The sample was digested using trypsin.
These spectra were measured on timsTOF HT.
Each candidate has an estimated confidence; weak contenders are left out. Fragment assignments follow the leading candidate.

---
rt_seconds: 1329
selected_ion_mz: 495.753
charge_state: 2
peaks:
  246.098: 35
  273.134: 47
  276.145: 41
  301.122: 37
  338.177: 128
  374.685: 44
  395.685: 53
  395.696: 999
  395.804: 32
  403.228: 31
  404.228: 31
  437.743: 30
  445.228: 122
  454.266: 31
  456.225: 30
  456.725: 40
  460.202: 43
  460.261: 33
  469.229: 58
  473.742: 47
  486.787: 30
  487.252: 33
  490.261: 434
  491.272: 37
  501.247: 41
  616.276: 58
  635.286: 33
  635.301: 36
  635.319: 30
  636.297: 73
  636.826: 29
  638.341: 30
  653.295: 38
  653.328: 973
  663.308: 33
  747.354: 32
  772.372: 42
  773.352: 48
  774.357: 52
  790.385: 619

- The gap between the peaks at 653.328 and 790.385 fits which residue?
  A gap of 137.057 fits histidine (H), residue mass 137.059.

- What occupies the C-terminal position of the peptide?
  Arginine, i.e. R.

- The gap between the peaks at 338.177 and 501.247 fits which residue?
  The gap is 163.070, which matches tyrosine (Y), residue mass 163.063.

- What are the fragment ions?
  403.228: y3 +LDR
490.261: y4 +S
653.328: y5 +Y
790.385: y6 +H
395.696: y6 2+
445.228: y7 2+ +V
338.177: b3 +TVH
501.247: b4 +Y
635.319: y5-H2O
636.297: y5-NH3
772.372: y6-H2O
773.352: y6-NH3

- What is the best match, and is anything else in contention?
  #1 TVHYSLDR (99%)

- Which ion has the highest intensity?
  It is y6 2+ at m/z 395.696: the last 6 residues (HYSLDR), charge 2+.

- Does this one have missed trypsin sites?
  No missed sites.